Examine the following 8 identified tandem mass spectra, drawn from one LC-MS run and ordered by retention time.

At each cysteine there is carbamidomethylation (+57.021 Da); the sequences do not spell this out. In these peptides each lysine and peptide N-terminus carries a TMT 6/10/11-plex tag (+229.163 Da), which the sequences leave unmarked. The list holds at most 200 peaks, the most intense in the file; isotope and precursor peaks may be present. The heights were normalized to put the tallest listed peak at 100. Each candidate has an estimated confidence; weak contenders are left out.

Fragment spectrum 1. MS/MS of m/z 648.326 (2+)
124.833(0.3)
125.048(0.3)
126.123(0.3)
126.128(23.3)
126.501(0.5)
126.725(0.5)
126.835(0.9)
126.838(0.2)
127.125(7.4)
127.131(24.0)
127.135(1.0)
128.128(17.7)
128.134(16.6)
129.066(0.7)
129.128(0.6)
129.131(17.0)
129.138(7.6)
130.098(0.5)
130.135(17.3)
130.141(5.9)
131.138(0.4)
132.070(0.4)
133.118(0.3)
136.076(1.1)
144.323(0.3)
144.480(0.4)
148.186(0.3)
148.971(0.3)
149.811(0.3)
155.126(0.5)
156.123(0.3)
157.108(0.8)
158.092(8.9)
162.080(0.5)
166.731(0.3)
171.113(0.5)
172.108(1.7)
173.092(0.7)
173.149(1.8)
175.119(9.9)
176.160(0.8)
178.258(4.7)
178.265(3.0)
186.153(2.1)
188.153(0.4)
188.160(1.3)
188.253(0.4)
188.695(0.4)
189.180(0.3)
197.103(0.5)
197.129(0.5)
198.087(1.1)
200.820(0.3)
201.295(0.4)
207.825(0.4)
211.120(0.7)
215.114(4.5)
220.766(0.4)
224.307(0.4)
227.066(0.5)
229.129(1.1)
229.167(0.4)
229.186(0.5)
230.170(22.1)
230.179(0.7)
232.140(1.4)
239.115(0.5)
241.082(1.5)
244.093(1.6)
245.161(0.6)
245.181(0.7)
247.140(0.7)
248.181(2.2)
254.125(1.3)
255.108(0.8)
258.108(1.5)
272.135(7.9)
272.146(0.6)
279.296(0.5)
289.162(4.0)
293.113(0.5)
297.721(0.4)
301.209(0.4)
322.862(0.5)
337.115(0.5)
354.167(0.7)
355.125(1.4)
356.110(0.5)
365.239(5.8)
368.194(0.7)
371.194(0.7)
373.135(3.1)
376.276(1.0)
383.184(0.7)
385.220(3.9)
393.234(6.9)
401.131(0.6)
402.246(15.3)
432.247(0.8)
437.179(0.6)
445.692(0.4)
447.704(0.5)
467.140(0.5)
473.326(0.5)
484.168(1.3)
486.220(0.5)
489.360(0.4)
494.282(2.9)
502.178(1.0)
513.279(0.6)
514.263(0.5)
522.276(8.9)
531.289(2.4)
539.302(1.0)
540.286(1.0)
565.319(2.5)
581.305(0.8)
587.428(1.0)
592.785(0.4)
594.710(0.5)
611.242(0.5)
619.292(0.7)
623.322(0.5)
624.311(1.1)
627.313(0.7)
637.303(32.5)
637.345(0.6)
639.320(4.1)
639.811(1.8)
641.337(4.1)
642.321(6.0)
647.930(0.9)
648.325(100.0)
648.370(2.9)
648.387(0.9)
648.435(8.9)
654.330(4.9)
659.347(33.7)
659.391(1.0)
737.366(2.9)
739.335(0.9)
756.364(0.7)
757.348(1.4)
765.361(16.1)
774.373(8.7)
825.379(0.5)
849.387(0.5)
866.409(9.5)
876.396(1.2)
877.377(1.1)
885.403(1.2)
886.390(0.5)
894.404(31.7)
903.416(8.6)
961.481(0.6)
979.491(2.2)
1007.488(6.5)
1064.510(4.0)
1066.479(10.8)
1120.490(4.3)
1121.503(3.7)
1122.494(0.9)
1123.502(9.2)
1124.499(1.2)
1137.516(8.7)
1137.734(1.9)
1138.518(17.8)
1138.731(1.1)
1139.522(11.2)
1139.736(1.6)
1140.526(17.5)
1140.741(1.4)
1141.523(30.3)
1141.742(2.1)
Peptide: YEDQELGGR (confident)
Chemical formula: C52[13C]4H87N14[15N]O20; Calculated monoisotopic mass: 1294.6356 Da; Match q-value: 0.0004; Precursor neutral mass: 1294.637 Da; Residues whose order the peaks leave open: none
Ions assigned: 175.119 (y1 +R), 232.140 (y2 +G), 289.162 (y3 +G), 402.246 (y4 +L), 531.289 (y5 +E), 659.347 (y6 +Q), 774.373 (y7 +D), 903.416 (y8 +E), 393.234 (b1 +Y), 522.276 (b2 +E), 637.303 (b3 +D), 765.361 (b4 +Q), 894.404 (b5 +E), 1007.488 (b6 +L), 1064.510 (b7 +G), 157.108 (y1-H2O), 158.092 (y1-NH3), 215.114 (y2-NH3), 272.135 (y3-NH3), 385.220 (y4-NH3), 513.279 (y5-H2O), 514.263 (y5-NH3), 641.337 (y6-H2O), 642.321 (y6-NH3), 756.364 (y7-H2O), 757.348 (y7-NH3), 885.403 (y8-H2O), 886.390 (y8-NH3), 619.292 (b3-H2O), 876.396 (b5-H2O), 877.377 (b5-NH3), 365.239 (a1), 494.282 (a2), 737.366 (a4), 866.409 (a5), 979.491 (a6), 639.320 (parent-H2O++), 639.811 (parent-NH3++), 648.325 (parent++), 171.113 (internal-LG), 244.093 (internal-DQ), 258.108 (internal-QE), 355.125 (internal-EDQ-H2O), 371.194 (internal-QEL), 373.135 (internal-EDQ), 486.220 (internal-DQEL), 502.178 (internal-EDQE), 136.076 (imm(Y)), 230.170 (intact tag), 126.123 (tag reporter), 126.128 (tag reporter), 127.125 (tag reporter), 127.131 (tag reporter), 127.135 (tag reporter), 128.128 (tag reporter), 128.134 (tag reporter), 129.128 (tag reporter), 129.131 (tag reporter), 129.138 (tag reporter), 130.135 (tag reporter), 130.141 (tag reporter), 131.138 (tag reporter)

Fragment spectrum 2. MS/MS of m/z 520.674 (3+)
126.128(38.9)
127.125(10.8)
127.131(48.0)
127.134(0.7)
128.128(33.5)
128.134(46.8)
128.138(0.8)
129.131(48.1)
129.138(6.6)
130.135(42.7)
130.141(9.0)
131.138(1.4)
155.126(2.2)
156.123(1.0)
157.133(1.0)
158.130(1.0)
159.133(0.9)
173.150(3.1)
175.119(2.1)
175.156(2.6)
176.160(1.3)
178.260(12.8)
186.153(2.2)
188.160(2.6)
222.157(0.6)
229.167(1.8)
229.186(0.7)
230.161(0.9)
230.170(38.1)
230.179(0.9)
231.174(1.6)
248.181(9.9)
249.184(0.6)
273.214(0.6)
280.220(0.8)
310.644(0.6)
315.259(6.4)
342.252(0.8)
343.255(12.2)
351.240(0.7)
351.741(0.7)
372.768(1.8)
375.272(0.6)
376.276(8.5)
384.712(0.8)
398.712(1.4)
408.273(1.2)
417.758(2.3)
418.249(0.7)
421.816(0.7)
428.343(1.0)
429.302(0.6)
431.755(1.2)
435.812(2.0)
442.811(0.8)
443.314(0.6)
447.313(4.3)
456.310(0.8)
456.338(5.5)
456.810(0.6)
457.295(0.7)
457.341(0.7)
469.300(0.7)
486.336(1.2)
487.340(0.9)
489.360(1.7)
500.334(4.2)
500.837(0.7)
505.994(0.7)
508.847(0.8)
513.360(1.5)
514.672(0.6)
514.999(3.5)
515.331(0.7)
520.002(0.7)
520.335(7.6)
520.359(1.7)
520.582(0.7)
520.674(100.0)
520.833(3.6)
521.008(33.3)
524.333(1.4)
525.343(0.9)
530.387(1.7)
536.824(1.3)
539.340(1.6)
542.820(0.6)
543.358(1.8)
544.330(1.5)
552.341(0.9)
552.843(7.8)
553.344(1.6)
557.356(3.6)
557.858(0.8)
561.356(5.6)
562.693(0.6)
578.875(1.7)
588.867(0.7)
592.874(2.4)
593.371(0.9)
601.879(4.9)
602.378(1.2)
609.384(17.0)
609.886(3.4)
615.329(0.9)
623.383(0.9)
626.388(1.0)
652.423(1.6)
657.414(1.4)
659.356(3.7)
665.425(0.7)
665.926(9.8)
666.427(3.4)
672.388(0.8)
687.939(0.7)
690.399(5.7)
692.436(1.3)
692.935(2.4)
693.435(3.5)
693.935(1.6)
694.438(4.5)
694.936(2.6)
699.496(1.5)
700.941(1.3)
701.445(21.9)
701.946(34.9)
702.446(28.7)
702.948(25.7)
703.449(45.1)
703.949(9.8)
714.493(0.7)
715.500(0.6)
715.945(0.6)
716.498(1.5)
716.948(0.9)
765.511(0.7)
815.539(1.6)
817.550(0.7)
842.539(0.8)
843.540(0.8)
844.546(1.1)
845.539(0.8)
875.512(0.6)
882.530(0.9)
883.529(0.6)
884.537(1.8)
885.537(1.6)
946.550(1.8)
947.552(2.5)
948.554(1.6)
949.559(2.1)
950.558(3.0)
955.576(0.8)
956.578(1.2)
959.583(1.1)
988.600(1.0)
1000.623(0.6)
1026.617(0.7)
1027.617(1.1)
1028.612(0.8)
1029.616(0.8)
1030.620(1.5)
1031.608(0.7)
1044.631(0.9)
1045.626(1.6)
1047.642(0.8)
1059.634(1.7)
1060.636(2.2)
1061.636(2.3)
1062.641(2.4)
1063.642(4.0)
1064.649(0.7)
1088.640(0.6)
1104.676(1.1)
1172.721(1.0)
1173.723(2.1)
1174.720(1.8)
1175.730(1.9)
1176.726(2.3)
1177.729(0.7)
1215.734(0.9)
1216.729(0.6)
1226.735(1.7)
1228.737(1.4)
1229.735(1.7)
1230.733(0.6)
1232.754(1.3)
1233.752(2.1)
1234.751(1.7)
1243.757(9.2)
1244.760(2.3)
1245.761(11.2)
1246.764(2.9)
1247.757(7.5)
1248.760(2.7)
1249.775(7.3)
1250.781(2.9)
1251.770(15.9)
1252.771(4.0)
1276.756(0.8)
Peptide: LLGKENAK (confident)
Chemical formula: C62[13C]12H129N14[15N]3O18; Calculated monoisotopic mass: 1559.0015 Da; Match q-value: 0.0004; Precursor neutral mass: 1559.000 Da; Residues whose order the peaks leave open: none
Ions assigned: 376.276 (y1 +K), 447.313 (y2 +A), 561.356 (y3 +N), 690.399 (y4 +E), 524.333 (y5++ +K), 1104.676 (y6 +G), 552.843 (y6++), 609.384 (y7++ +L), 343.255 (b1 +L), 456.338 (b2 +L), 513.360 (b3 +G), 435.812 (b4++ +K), 500.334 (b5++ +E), 557.356 (b6++ +N), 592.874 (b7++ +A), 429.302 (y2-H2O), 544.330 (y3-NH3), 672.388 (y4-H2O), 315.259 (a1), 428.343 (a2), 514.672 (parent-H2O+++), 514.999 (parent-NH3+++), 520.674 (parent+++), 657.414 (internal-LGKE), 230.170 (intact tag), 126.128 (tag reporter), 127.125 (tag reporter), 127.131 (tag reporter), 127.134 (tag reporter), 128.128 (tag reporter), 128.134 (tag reporter), 128.138 (tag reporter), 129.131 (tag reporter), 129.138 (tag reporter), 130.135 (tag reporter), 130.141 (tag reporter), 131.138 (tag reporter), 231.174 (intact tag isotope), 457.341 (b2 isotope), 500.837 (b5++ isotope), 515.331 (parent-NH3+++ isotope), 521.008 (parent+++ isotope), 553.344 (y6++ isotope), 557.858 (b6++ isotope), 593.371 (b7++ isotope), 609.886 (y7++ isotope)

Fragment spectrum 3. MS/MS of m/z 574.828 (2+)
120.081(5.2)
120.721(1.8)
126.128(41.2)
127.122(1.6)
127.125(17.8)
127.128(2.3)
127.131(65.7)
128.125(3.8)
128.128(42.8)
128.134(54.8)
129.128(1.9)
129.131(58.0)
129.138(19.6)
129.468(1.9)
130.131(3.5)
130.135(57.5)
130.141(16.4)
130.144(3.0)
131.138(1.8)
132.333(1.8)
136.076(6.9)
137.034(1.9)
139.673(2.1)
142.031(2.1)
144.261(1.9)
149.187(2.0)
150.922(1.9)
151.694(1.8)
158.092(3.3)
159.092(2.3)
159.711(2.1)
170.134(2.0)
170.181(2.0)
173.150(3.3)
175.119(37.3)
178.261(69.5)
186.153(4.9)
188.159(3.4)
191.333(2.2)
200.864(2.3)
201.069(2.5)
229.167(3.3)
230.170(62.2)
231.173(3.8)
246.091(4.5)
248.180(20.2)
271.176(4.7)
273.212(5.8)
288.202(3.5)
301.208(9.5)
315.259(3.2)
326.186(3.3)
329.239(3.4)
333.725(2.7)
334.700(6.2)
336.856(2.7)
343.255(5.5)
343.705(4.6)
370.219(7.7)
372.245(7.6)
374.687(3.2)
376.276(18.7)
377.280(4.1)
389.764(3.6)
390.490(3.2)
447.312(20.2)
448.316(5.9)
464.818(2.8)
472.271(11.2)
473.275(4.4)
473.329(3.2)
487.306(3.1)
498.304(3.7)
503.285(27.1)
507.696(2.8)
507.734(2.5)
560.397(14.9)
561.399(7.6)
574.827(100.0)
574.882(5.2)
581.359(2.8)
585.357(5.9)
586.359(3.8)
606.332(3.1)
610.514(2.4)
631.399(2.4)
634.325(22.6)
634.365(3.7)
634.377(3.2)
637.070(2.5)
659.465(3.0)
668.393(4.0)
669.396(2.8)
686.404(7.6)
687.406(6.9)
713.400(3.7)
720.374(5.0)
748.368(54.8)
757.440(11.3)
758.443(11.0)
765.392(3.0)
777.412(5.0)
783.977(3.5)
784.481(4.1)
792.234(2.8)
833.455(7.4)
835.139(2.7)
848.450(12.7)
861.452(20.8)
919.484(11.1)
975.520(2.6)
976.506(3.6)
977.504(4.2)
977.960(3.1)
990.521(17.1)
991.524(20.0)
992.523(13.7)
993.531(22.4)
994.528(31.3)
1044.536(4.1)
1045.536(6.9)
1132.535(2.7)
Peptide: AAMMNLLR (confident)
Chemical formula: C46[13C]4H90N13[15N]O12S2; Calculated monoisotopic mass: 1147.6409 Da; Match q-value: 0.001; Protein's organism: Cricetulus griseus; Precursor neutral mass: 1147.641 Da; Residues whose order the peaks leave open: none
Ions assigned: 175.119 (y1 +R), 288.202 (y2 +L), 777.412 (y6), 848.450 (y7 +A), 301.208 (b1 +A), 372.245 (b2 +A), 503.285 (b3 +M), 634.325 (b4 +M), 748.368 (b5 +N), 861.452 (b6 +L), 158.092 (y1-NH3), 271.176 (y2-NH3), 498.304 (y4-NH3), 273.212 (a1), 606.332 (a4), 720.374 (a5), 833.455 (a6), 574.827 (parent++), 230.170 (intact tag), 126.128 (tag reporter), 127.122 (tag reporter), 127.125 (tag reporter), 127.128 (tag reporter), 127.131 (tag reporter), 128.125 (tag reporter), 128.128 (tag reporter), 128.134 (tag reporter), 129.128 (tag reporter), 129.131 (tag reporter), 129.138 (tag reporter), 130.131 (tag reporter), 130.135 (tag reporter), 130.141 (tag reporter), 130.144 (tag reporter), 131.138 (tag reporter), 231.173 (intact tag isotope)
Likely also present: NQLTAMSSVLAK (3+), giving 376.276 (y1), 447.312 (y2), 472.271 (b2), 560.397 (y3), 585.357 (b3), 659.465 (y4), 686.404 (b4), 757.440 (b5)

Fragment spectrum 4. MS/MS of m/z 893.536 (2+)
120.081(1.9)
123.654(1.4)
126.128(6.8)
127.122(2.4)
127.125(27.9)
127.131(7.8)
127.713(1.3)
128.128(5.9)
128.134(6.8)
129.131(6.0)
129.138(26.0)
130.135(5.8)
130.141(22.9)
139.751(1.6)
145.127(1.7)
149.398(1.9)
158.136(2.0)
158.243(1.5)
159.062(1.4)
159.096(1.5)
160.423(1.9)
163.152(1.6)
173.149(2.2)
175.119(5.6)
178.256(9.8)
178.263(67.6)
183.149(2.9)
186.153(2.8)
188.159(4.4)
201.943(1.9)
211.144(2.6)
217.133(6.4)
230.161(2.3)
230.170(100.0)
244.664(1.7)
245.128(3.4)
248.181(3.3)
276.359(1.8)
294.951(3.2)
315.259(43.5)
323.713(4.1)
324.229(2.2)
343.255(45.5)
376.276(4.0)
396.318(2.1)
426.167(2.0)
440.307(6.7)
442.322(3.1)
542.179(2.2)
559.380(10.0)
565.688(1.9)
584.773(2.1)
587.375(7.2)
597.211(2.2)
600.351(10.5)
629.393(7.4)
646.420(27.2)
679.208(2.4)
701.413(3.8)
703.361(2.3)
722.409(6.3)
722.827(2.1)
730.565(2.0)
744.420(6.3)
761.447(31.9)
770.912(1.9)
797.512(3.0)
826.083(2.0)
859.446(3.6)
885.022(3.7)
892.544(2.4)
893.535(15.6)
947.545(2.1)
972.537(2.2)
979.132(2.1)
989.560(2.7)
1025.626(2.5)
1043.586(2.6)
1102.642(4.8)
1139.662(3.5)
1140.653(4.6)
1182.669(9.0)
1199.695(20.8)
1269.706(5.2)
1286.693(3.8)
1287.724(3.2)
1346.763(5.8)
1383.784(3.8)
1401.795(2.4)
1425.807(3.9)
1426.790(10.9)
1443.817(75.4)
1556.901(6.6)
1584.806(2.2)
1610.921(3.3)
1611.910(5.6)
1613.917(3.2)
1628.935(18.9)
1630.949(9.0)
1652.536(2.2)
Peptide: LPFPIIDDKNR (confident)
Chemical formula: C77[13C]8H138N18[15N]2O21; Calculated monoisotopic mass: 1785.0554 Da; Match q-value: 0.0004; Precursor neutral mass: 1785.057 Da; Residues whose order the peaks leave open: I6-D7, K9-N10
Ions assigned: 175.119 (y1 +R), 646.420 (y3 +KN), 761.447 (y4 +D), 989.560 (y6 +ID), 1102.642 (y7 +I), 1199.695 (y8 +P), 600.351 (y8++), 1346.763 (y9 +F), 1443.817 (y10 +P), 722.409 (y10++), 343.255 (b1 +L), 440.307 (b2 +P), 587.375 (b3 +F), 797.512 (b5 +PI), 1025.626 (b7 +ID), 1140.653 (b8 +D), 629.393 (y3-NH3), 744.420 (y4-NH3), 859.446 (y5-NH3), 972.537 (y6-NH3), 1182.669 (y8-NH3), 1425.807 (y10-H2O), 1426.790 (y10-NH3), 315.259 (a1), 559.380 (a3), 885.022 (parent-NH3++), 893.535 (parent++), 183.149 (internal-PI-CO), 211.144 (internal-PI), 217.133 (internal-PF-CO), 245.128 (internal-PF), 324.229 (internal-PII), 120.081 (imm(F)), 230.170 (intact tag), 126.128 (tag reporter), 127.122 (tag reporter), 127.125 (tag reporter), 127.131 (tag reporter), 128.128 (tag reporter), 128.134 (tag reporter), 129.131 (tag reporter), 129.138 (tag reporter), 130.135 (tag reporter), 130.141 (tag reporter)

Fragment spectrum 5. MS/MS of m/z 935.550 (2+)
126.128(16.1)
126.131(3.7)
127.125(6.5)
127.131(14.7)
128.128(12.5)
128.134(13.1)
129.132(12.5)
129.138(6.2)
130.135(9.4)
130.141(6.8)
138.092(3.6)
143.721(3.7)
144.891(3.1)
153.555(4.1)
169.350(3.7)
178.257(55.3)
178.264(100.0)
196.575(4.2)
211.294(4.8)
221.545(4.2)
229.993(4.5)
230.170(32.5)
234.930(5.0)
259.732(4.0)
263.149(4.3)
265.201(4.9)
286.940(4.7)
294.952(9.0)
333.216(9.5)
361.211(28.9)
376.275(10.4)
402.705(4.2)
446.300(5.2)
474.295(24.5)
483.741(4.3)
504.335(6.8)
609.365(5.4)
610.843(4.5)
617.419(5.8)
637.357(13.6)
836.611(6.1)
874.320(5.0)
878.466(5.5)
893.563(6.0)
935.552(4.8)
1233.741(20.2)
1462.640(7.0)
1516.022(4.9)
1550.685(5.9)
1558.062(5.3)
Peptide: MLYPGSVYLLQK (confident)
Chemical formula: C83[13C]8H146N16[15N]2O21S; Calculated monoisotopic mass: 1869.0840 Da; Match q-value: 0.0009; Precursor neutral mass: 1869.085 Da; Residues whose order the peaks leave open: P4-S6, Y8-L9
Ions assigned: 376.275 (y1 +K), 504.335 (y2 +Q), 617.419 (y3 +L), 893.563 (y5 +YL), 1233.741 (y9), 361.211 (b1 +M), 474.295 (b2 +L), 637.357 (b3 +Y), 878.466 (b6 +PGS), 333.216 (a1), 446.300 (a2), 609.365 (a3), 935.552 (parent++), 230.170 (intact tag), 126.128 (tag reporter), 126.131 (tag reporter), 127.125 (tag reporter), 127.131 (tag reporter), 128.128 (tag reporter), 128.134 (tag reporter), 129.132 (tag reporter), 129.138 (tag reporter), 130.135 (tag reporter), 130.141 (tag reporter)

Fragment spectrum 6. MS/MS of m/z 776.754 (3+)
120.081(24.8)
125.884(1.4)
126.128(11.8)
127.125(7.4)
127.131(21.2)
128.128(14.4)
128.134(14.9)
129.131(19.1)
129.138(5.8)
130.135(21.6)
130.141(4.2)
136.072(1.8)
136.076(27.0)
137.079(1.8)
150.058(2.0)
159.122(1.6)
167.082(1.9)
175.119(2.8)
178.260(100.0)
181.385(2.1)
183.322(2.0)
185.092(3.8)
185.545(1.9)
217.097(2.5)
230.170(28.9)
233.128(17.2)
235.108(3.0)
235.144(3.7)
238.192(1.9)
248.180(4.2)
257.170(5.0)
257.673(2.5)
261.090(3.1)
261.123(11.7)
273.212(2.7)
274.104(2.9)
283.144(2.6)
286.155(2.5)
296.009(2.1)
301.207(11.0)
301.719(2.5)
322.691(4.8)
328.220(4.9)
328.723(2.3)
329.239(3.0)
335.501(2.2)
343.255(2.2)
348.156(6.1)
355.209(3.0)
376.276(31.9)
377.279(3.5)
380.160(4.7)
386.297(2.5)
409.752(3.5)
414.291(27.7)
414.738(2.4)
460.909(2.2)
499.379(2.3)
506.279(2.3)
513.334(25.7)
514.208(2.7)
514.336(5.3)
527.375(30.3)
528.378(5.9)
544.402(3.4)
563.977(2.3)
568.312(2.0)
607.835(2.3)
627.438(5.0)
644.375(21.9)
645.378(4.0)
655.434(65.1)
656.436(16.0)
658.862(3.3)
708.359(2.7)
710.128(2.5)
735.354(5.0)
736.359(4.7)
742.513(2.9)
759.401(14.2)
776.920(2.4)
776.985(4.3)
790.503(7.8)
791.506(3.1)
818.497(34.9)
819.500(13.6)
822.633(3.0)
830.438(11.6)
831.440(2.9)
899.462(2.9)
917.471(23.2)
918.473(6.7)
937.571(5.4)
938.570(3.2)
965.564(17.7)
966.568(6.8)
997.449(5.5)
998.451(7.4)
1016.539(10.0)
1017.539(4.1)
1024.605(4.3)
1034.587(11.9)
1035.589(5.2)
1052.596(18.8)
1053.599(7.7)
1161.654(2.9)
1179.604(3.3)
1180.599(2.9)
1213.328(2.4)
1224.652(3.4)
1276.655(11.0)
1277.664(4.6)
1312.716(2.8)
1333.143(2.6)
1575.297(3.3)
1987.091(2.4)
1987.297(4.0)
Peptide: ALIQYFSPYVSADMHK (confident)
Chemical formula: C103[13C]8H168N22[15N]2O28S; Calculated monoisotopic mass: 2327.2390 Da; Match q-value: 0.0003; Precursor neutral mass: 2327.240 Da; Residues whose order the peaks leave open: none
Ions assigned: 376.276 (y1 +K), 513.334 (y2 +H), 257.170 (y2++), 644.375 (y3 +M), 322.691 (y3++), 759.401 (y4 +D), 830.438 (y5 +A), 917.471 (y6 +S), 1016.539 (y7 +V), 1179.604 (y8 +Y), 1276.655 (y9 +P), 301.207 (b1 +A), 414.291 (b2 +L), 527.375 (b3 +I), 655.434 (b4 +Q), 818.497 (b5 +Y), 965.564 (b6 +F), 1052.596 (b7 +S), 1312.716 (b9 +PY), 899.462 (y6-H2O), 1034.587 (b7-H2O), 273.212 (a1), 386.297 (a2), 499.379 (a3), 627.438 (a4), 790.503 (a5), 937.571 (a6), 1024.605 (a7), 167.082 (internal-SP-H2O), 185.092 (internal-SP), 217.097 (internal-FS-H2O), 233.128 (internal-PY-CO), 235.108 (internal-FS), 261.123 (internal-PY), 274.104 (internal-SAD), 348.156 (internal-SPY), 120.081 (imm(F)), 136.076 (imm(Y)), 230.170 (intact tag), 126.128 (tag reporter), 127.125 (tag reporter), 127.131 (tag reporter), 128.128 (tag reporter), 128.134 (tag reporter), 129.131 (tag reporter), 129.138 (tag reporter), 130.135 (tag reporter), 130.141 (tag reporter), 137.079 (imm(Y) isotope), 257.673 (y2++ isotope), 377.279 (y1 isotope), 514.336 (y2 isotope), 528.378 (b3 isotope), 645.378 (y3 isotope), 656.436 (b4 isotope), 791.506 (a5 isotope), 819.500 (b5 isotope), 831.440 (y5 isotope), 918.473 (y6 isotope), 938.570 (a6 isotope), 966.568 (b6 isotope), 1017.539 (y7 isotope), 1035.589 (b7-H2O isotope), 1053.599 (b7 isotope), 1180.599 (y8 isotope), 1277.664 (y9 isotope)

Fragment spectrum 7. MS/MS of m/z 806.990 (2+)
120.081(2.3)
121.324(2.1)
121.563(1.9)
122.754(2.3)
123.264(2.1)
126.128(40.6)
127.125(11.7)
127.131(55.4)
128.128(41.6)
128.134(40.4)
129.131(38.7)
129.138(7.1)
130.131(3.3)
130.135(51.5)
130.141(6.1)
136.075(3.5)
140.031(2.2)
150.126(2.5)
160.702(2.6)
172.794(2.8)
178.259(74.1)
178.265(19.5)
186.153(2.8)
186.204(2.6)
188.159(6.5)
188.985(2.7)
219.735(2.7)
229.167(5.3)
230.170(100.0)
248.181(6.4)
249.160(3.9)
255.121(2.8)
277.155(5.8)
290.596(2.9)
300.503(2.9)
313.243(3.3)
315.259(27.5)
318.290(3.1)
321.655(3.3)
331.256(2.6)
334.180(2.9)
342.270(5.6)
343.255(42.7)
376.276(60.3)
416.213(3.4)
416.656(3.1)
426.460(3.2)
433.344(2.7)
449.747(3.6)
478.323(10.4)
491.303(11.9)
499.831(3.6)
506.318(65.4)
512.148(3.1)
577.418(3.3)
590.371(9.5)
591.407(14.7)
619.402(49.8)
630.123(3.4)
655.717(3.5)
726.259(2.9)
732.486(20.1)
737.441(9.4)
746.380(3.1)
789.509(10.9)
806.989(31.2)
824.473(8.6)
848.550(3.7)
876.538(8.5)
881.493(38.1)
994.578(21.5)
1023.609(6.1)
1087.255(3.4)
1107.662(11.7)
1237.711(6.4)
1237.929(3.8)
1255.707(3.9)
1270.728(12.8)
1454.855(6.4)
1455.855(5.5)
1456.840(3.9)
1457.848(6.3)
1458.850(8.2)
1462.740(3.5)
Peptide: IYIIGSFVDK (confident)
Chemical formula: C72[13C]8H127N13[15N]2O19; Calculated monoisotopic mass: 1611.9642 Da; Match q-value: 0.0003; Precursor neutral mass: 1611.965 Da; Residues whose order the peaks leave open: none
Ions assigned: 376.276 (y1 +K), 491.303 (y2 +D), 590.371 (y3 +V), 737.441 (y4 +F), 824.473 (y5 +S), 881.493 (y6 +G), 994.578 (y7 +I), 1107.662 (y8 +I), 1270.728 (y9 +Y), 343.255 (b1 +I), 506.318 (b2 +Y), 619.402 (b3 +I), 732.486 (b4 +I), 789.509 (b5 +G), 876.538 (b6 +S), 1023.609 (b7 +F), 1237.711 (b9 +VD), 315.259 (a1), 478.323 (a2), 591.407 (a3), 848.550 (a6), 806.989 (parent++), 249.160 (internal-YI-CO), 277.155 (internal-YI), 120.081 (imm(F)), 136.075 (imm(Y)), 230.170 (intact tag), 126.128 (tag reporter), 127.125 (tag reporter), 127.131 (tag reporter), 128.128 (tag reporter), 128.134 (tag reporter), 129.131 (tag reporter), 129.138 (tag reporter), 130.131 (tag reporter), 130.135 (tag reporter), 130.141 (tag reporter)

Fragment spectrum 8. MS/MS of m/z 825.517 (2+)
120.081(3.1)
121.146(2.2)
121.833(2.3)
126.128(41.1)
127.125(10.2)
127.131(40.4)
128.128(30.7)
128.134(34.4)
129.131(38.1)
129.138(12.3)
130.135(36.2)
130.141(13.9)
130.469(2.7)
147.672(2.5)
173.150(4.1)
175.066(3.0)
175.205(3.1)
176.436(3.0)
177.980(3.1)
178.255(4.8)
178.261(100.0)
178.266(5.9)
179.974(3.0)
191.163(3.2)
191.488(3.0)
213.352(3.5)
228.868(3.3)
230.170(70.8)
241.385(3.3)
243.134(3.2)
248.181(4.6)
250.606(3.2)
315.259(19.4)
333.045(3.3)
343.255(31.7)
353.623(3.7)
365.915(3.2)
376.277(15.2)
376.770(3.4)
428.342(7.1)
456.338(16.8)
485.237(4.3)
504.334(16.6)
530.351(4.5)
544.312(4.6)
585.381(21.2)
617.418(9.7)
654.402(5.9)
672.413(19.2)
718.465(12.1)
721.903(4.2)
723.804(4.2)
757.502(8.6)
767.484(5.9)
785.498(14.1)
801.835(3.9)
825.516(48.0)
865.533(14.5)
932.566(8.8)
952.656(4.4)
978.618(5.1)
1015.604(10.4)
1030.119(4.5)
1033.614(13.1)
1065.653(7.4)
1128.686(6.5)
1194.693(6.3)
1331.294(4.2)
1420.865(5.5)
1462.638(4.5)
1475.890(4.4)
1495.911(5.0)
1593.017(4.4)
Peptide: LIESLFTIQK (confident)
Chemical formula: C72[13C]8H134N14[15N]2O20; Calculated monoisotopic mass: 1649.0169 Da; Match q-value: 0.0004; Precursor neutral mass: 1649.019 Da; Residues whose order the peaks leave open: none
Ions assigned: 376.277 (y1 +K), 504.334 (y2 +Q), 617.418 (y3 +I), 718.465 (y4 +T), 865.533 (y5 +F), 978.618 (y6 +L), 1065.653 (y7 +S), 1194.693 (y8 +E), 343.255 (b1 +L), 456.338 (b2 +I), 585.381 (b3 +E), 672.413 (b4 +S), 785.498 (b5 +L), 932.566 (b6 +F), 1033.614 (b7 +T), 767.484 (b5-H2O), 1015.604 (b7-H2O), 1128.686 (b8-H2O), 315.259 (a1), 428.342 (a2), 757.502 (a5), 825.516 (parent++), 243.134 (internal-IE), 120.081 (imm(F)), 230.170 (intact tag), 126.128 (tag reporter), 127.125 (tag reporter), 127.131 (tag reporter), 128.128 (tag reporter), 128.134 (tag reporter), 129.131 (tag reporter), 129.138 (tag reporter), 130.135 (tag reporter), 130.141 (tag reporter)

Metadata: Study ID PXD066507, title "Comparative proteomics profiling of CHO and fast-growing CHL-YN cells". Organism: Cricetulus griseus. The study compares the proteomes of antibody-producing Chinese hamster lung (CHL-YN) cells, antibody-producing CHO-K1 cells and Chinese hamster lung tissue. The aim is to find which features of the fast-growing CHL-YN host come from the tissue and which are unique to the cell line. Biological triplicates of each group were TMT10plex-labelled, pooled and fractionated into 24 fractions, so each run holds all groups. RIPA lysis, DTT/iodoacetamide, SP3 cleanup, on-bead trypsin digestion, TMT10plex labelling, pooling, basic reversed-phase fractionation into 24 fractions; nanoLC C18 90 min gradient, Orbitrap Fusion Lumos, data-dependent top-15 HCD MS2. Sample conditions: tmt channels: CHO-K1-IgG cells, CHL-YN-IgG cells, lung tissue (triplicates); fraction: 23. Proteins were cut into peptides with trypsin. Recorded with HCD fragmentation (instrument: Orbitrap Fusion Lumos).